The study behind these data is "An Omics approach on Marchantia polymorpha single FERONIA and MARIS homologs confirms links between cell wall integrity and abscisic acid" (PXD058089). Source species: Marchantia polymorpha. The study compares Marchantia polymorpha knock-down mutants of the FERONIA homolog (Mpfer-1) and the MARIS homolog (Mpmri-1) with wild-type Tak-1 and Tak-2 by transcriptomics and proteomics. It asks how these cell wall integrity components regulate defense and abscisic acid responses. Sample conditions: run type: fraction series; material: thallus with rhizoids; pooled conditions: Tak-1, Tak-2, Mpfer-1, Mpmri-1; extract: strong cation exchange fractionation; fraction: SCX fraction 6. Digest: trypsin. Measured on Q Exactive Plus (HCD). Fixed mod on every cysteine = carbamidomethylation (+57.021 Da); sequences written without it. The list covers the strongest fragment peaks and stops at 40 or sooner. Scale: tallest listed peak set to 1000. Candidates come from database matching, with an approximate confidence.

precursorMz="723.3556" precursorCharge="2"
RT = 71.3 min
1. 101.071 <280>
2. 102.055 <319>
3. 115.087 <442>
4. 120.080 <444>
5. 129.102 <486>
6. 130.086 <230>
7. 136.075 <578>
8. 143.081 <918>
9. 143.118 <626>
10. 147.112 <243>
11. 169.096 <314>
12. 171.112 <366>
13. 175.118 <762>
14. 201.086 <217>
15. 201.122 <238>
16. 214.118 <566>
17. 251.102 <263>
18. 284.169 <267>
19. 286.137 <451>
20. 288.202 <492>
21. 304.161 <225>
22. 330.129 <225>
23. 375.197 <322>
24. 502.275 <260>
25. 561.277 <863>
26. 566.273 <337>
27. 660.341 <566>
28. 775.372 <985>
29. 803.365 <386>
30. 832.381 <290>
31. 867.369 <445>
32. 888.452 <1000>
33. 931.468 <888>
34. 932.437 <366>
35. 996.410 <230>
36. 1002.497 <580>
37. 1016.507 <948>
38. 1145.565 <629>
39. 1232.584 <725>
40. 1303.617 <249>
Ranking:
1. AAASEQLDVWAER (confidence 0.99)
Theoretical neutral mass: 1444.6947 Da
Share of listed intensity explained: 53%
Backbone bonds with an ion: 11 of 12
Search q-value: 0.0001
Protein: SRP54-type proteins GTP-binding domain-containing protein (AXG93_2675s1060, A0A176VQK1)
Order not shown by the fragments: none
Peak annotations:
1. 101.071 <280> Imm-Q
2. 102.055 <319> Imm-E
3. 115.087 <442> a2
4. 120.080 <444> none
5. 129.102 <486> none
6. 130.086 <230> none
7. 136.075 <578> none
8. 143.081 <918> b2
9. 143.118 <626> none
10. 147.112 <243> none
11. 169.096 <314> none
12. 171.112 <366> none
13. 175.118 <762> y1
14. 201.086 <217> internal AE
15. 201.122 <238> none
16. 214.118 <566> b3
17. 251.102 <263> none
18. 284.169 <267> none
19. 286.137 <451> none
20. 288.202 <492> none
21. 304.161 <225> y2
22. 330.129 <225> none
23. 375.197 <322> y3
24. 502.275 <260> none
25. 561.277 <863> y4
26. 566.273 <337> none
27. 660.341 <566> y5
28. 775.372 <985> y6
29. 803.365 <386> none
30. 832.381 <290> none
31. 867.369 <445> none
32. 888.452 <1000> y7
33. 931.468 <888> none
34. 932.437 <366> none
35. 996.410 <230> none
36. 1002.497 <580> none
37. 1016.507 <948> y8
38. 1145.565 <629> y9
39. 1232.584 <725> y10
40. 1303.617 <249> y11